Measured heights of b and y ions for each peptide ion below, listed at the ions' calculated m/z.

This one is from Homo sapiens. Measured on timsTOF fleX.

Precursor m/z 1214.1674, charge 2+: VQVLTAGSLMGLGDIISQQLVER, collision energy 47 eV
<pre>
> [1200.658, 12] (y10)
> [1170.655, 11] (b12)
> [1085.631, 28] (y9)
> [1057.571, 51] (b11)
> [1000.550, 100] (b10)
> [972.547, 71] (y8)
> [859.463, 21] (y7)
</pre>

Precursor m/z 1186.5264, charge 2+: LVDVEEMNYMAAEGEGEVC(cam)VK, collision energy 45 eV
<pre>
> [1295.565, 91] (b11)
> [1093.487, 68] (b9)
> [1077.488, 72] (y10)
> [1006.451, 46] (y9)
> [930.424, 100] (b8)
> [877.408, 53] (y8)
> [820.387, 63] (y7)
> [816.381, 98] (b7)
</pre>

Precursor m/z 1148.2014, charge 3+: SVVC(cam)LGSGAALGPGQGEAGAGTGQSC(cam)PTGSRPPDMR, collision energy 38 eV
<pre>
> [1214.540, 19] (y25^2)
> [1072.546, 64] (b12)
> [1044.963, 79] (y21^2)
> [1015.524, 91] (b11)
> [902.440, 100] (b10)
</pre>

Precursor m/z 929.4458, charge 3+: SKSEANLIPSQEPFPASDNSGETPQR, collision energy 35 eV
<pre>
> [1161.513, 19] (y11)
> [1028.982, 19] (y19^2)
> [972.440, 100] (y18^2)
> [940.510, 33] (b9)
> [888.417, 50] (y8)
> [843.457, 34] (b8)
> [703.321, 30] (y13^2)
</pre>

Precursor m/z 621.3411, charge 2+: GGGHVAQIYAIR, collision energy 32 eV
<pre>
> [1067.563, 61] (b11)
> [954.479, 69] (b10)
> [933.552, 100] (y8)
> [883.442, 15] (b9)
> [834.483, 59] (y7)
</pre>

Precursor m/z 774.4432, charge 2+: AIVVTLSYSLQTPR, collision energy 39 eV
<pre>
> [1165.621, 45] (y10)
> [1064.573, 20] (y9)
> [951.489, 100] (y8)
> [934.524, 54] (b9)
> [864.457, 40] (y7)
</pre>

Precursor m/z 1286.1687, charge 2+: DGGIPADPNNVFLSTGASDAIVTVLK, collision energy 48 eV
<pre>
> [1374.784, 93] (y14)
> [1197.553, 100] (b12)
> [1073.620, 78] (y11)
> [1050.485, 52] (b11)
> [951.417, 96] (b10)
> [945.562, 81] (y9)
</pre>

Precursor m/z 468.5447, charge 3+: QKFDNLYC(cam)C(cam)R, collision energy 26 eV
<pre>
> [1000.398, 100] (y7)
> [909.446, 93] (b7)
> [885.371, 67] (y6)
> [658.244, 80] (y4)
> [574.237, 28] (y8^2)
</pre>

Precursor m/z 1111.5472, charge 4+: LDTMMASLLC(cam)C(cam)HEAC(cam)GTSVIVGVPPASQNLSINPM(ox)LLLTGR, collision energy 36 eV
<pre>
> [1175.522, 100] (b21^2)
> [1047.572, 81] (y20^2)
> [1030.571, 83] (y9)
> [969.527, 19] (y18^2)
> [916.528, 42] (y8)
> [672.389, 40] (y12^2)
</pre>

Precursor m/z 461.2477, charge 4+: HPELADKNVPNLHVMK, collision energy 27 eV
<pre>
> [1051.572, 100] (y9)
> [1004.516, 51] (b9)
> [937.529, 14] (y8)
> [905.448, 68] (b8)
> [838.460, 54] (y7)
> [791.405, 19] (b7)
> [608.309, 19] (b11^2)
</pre>